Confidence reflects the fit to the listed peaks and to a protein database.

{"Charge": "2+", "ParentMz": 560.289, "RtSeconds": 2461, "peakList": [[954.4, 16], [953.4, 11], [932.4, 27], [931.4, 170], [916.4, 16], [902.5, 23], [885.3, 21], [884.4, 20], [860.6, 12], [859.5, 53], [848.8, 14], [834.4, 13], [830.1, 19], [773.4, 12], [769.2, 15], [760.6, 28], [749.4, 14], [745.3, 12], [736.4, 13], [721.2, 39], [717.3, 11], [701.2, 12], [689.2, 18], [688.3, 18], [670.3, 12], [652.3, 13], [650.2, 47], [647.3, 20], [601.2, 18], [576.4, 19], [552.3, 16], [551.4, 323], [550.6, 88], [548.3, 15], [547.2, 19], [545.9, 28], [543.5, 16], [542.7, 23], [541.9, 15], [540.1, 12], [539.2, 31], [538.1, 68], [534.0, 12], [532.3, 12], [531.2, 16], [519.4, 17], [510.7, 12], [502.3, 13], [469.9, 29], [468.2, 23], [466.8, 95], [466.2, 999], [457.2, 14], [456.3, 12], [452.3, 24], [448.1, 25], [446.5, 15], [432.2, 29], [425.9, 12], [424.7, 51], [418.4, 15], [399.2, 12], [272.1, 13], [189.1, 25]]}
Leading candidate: STPLAMSDLGK (prob. 99%)
Mods: none | Molecular formula: C47H82N12O17S | Calculated monoisotopic mass: 1118.5642 Da | Bonds covered: 4 of 10 | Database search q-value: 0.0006 | Measured neutral mass: 1118.563 Da
Identified fragments:
466.2,y9^2
551.4,precursor-H2O^2
931.4,y9
650.2,y6
721.2,y7
432.2,y4
932.4,y9 isotope
189.1,b2
452.3,b5-H2O

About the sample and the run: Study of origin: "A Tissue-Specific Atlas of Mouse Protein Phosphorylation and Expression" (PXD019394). Organism(s): Mus musculus. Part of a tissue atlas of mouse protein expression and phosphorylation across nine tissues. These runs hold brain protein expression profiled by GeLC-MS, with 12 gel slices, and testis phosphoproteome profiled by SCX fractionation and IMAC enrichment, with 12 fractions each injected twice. Experimental condition: run type: fraction series; material: testis; extract: phosphopeptides, SCX-IMAC enrichment; fraction: 7. Proteins were proteolysed with trypsin. For these measurements the instrument was LTQ Orbitrap and fragmentation was done by CID. Fragments were measured at unit resolution, so match them within 0.5 m/z.